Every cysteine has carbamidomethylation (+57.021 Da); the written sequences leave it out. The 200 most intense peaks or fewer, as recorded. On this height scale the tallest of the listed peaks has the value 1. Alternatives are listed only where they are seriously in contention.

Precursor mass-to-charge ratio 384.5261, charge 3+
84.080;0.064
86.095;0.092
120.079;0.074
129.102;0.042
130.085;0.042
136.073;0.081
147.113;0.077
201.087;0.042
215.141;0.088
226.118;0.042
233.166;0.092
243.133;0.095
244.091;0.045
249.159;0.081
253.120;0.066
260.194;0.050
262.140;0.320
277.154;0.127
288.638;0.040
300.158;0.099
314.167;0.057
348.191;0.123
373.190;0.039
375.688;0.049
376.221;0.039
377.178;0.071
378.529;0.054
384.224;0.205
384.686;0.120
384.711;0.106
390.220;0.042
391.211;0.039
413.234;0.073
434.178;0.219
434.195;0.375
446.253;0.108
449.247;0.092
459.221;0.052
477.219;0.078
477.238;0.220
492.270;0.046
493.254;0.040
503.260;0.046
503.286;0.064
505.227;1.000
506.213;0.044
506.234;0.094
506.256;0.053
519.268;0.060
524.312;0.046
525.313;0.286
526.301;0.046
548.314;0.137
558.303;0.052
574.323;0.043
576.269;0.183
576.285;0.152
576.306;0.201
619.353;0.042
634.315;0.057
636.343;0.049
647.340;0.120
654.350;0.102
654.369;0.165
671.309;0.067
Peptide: YLAEVAAGDDK, probability 99%
Modified residues: none
Chemical formula: C50H78N12O19
Calculated mass: 1150.5506 Da
Error: +5.1 ppm
Matched intensity: 57%
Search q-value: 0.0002
Protein: 14-3-3 protein zeta/delta (YWHAZ, P63104)
Position in protein: 128-138
Organism: Homo sapiens
Observed mass: 1150.556 Da
Order not fixed by the main ion series: Y1-L2, G8-D9
Annotated peaks: 84.080: immonium K-NH3 | 86.095: immonium L/I | 129.102: y(1)-H2O | 130.085: y(1)-NH3 | 136.073: immonium Y | 147.113: y(1) | 201.087: internal AE | 244.091: internal AGD | 249.159: a(2) | 253.120: y(5)²⁺ | 262.140: y(2) | 277.154: b(2) | 288.638: y(6)²⁺ | 300.158: internal AEV | 348.191: b(3) | 378.529: prec-H2O³⁺ | 434.195: y(4) | 459.221: b(4)-H2O | 477.238: b(4) | 505.227: y(5) | 506.234: y(5) 13C | 548.314: a(5) | 558.303: b(5)-H2O | 576.269: y(6) | 576.285: prec²⁺ | 576.306: b(5) | 647.340: b(6)

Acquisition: The sample under study is from Homo sapiens. The sample: material: induced pluripotent stem cells; strain: 32R1-P32. Proteins were cut into peptides with trypsin. Analysis was carried out on TripleTOF 5600.